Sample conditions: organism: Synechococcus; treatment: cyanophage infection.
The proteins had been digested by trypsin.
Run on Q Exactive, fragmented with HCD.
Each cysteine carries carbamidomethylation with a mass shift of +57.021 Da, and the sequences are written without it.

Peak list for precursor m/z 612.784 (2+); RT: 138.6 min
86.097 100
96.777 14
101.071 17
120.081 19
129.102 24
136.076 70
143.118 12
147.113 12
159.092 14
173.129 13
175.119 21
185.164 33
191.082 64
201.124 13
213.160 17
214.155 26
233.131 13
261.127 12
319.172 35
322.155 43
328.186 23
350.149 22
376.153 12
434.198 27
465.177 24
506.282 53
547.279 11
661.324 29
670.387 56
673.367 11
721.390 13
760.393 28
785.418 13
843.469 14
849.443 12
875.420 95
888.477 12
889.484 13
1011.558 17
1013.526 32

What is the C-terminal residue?
Arginine [R].

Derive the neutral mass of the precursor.
Taking the proton mass 1.00728 off the m/z and then multiplying by 2 gives 1223.553 Da.

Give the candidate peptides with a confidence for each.
YWDVNLN[Deamidated]GSR (prob. 0.99)

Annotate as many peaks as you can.
y1	175.119
y3	319.172
y4	434.198
y5	547.279
y6	661.324
y7	760.393
y8	875.420
b2	350.149
b3	465.177
a2	322.155
immonium L/I	86.097
immonium Y	136.076
immonium W	159.092

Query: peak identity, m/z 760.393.
What appears at m/z 760.393 is y7, namely the last 7 residues (VNLNGSR), charge 1+.

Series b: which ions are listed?
b2 and b3.